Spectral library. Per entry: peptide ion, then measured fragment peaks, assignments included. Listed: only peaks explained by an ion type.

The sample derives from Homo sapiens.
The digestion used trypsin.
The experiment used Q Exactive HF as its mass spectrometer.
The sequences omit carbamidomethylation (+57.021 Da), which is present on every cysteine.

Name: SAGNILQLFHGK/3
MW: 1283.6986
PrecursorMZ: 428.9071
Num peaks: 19
101.0714 10 immonium Q
110.0714 22 immonium H
120.0809 100 immonium F
129.1021 36 y1-H2O
130.0862 23 y1-NH3
131.0813 95 a2
147.1130 19 y1
159.0764 29 b2
204.1334 14 y2
243.1091 11 int(AGN)
285.1554 19 int(GNI)
330.1391 7 b4
341.1917 19 y3
443.2258 11 b5
488.2638 21 y4
601.3445 27 y5
712.3766 25 y6-NH3
729.3978 20 y6
842.4894 21 y7
Confidence: 0.99